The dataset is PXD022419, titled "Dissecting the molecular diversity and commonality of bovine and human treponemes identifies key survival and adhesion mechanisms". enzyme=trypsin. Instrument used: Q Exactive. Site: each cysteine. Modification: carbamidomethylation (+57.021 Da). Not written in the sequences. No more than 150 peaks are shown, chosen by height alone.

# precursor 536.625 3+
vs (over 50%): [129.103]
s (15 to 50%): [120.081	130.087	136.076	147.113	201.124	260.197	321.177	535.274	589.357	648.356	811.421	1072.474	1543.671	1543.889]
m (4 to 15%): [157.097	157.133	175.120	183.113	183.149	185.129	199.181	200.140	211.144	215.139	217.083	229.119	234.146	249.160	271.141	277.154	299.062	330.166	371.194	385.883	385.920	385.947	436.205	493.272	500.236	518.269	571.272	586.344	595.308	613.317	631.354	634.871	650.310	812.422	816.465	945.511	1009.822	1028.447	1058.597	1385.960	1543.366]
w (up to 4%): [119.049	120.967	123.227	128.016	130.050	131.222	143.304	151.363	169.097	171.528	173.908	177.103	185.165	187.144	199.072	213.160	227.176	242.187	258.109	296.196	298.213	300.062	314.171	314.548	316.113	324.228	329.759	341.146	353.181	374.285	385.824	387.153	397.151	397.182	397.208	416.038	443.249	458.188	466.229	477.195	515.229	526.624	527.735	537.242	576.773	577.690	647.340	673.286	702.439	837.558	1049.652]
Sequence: LAEADAILYLVDSSK - 0.99
Calculated monoisotopic mass: 1606.8454 Da
Matched intensity: 39%
Bonds covered: 10 of 14
Source protein: GTPase Era (era, A0A0B7GUH5)
Stretches of unproven order: L1-A2, A4-D5, L10-V11
Assignments: 147.113 y1, 234.146 y2, 321.177 y3, 436.205 y4, 648.356 y6, 811.421 y7, 185.129 b2, 314.171 b3, 500.236 b5, 571.272 b6, 129.103 y1-H2O, 130.087 y1-NH3, 397.208 y7-H2O 2+, 157.133 a2, 258.109 int. ADA, 298.213 int. AIL, 316.113 int. EAD, 371.194 int. ADAI, 387.153 int. AEAD, 136.076 immonium Y, 812.422 y7 isotope